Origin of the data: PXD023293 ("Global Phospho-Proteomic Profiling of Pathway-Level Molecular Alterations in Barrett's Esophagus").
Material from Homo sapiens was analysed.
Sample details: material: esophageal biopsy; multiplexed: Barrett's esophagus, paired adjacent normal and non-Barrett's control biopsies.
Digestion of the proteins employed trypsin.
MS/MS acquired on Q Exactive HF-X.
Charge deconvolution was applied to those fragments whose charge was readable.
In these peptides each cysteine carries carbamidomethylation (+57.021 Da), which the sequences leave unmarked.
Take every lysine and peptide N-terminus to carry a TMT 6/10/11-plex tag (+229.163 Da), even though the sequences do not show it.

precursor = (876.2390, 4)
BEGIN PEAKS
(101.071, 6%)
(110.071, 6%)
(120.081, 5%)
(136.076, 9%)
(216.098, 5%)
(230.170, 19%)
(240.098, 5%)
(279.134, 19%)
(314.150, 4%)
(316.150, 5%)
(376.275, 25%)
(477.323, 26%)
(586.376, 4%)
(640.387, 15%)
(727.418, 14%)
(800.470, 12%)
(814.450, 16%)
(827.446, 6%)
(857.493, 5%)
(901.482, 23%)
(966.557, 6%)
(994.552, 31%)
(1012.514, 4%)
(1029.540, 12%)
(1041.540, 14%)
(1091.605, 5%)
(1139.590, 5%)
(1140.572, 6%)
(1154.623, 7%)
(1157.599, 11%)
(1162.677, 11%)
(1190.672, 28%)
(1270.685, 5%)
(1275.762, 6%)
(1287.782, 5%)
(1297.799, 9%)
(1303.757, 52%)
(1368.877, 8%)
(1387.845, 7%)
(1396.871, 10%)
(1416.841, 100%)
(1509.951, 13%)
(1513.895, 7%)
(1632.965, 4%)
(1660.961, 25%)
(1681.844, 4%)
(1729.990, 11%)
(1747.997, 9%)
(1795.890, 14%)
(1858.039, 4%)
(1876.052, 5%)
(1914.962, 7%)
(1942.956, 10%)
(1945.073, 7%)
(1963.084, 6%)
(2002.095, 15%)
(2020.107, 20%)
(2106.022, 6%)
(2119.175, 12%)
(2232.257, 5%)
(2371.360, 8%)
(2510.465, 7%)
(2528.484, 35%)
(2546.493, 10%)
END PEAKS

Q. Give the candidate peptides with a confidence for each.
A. GSVLVN(deam)GHPVLLPFSQSGVLIQQSSSYTK
P(correct): 0.98
Runners-up: n/a

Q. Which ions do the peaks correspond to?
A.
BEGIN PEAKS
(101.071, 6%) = imm. Q
(110.071, 6%) = imm. H
(120.081, 5%) = imm. F
(136.076, 9%) = imm. Y
(216.098, 5%) = int(SQ)
(230.170, 19%) = intact tag
(240.098, 5%) = none
(279.134, 19%) = none
(314.150, 4%) = none
(316.150, 5%) = none
(376.275, 25%) = y1
(477.323, 26%) = y2
(586.376, 4%) = b4
(640.387, 15%) = y3
(727.418, 14%) = y4
(800.470, 12%) = b6
(814.450, 16%) = y5
(827.446, 6%) = none
(857.493, 5%) = b7
(901.482, 23%) = y6
(966.557, 6%) = a8
(994.552, 31%) = b8
(1012.514, 4%) = y7-NH3
(1029.540, 12%) = y7
(1041.540, 14%) = none
(1091.605, 5%) = b9
(1139.590, 5%) = y8-H2O
(1140.572, 6%) = y8-NH3
(1154.623, 7%) = none
(1157.599, 11%) = y8
(1162.677, 11%) = a10
(1190.672, 28%) = b10
(1270.685, 5%) = y9
(1275.762, 6%) = a11
(1287.782, 5%) = none
(1297.799, 9%) = none
(1303.757, 52%) = b11
(1368.877, 8%) = none
(1387.845, 7%) = none
(1396.871, 10%) = none
(1416.841, 100%) = b12
(1509.951, 13%) = none
(1513.895, 7%) = b13
(1632.965, 4%) = a14
(1660.961, 25%) = b14
(1681.844, 4%) = none
(1729.990, 11%) = b15-H2O
(1747.997, 9%) = b15
(1795.890, 14%) = none
(1858.039, 4%) = b16-H2O
(1876.052, 5%) = b16
(1914.962, 7%) = none
(1942.956, 10%) = none
(1945.073, 7%) = b17-H2O
(1963.084, 6%) = b17
(2002.095, 15%) = b18-H2O
(2020.107, 20%) = b18
(2106.022, 6%) = none
(2119.175, 12%) = b19
(2232.257, 5%) = b20
(2371.360, 8%) = none
(2510.465, 7%) = none
(2528.484, 35%) = none
(2546.493, 10%) = none
END PEAKS

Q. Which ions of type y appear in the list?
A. y1, y2, y3, y4, y5, y6, y7, y8 and y9.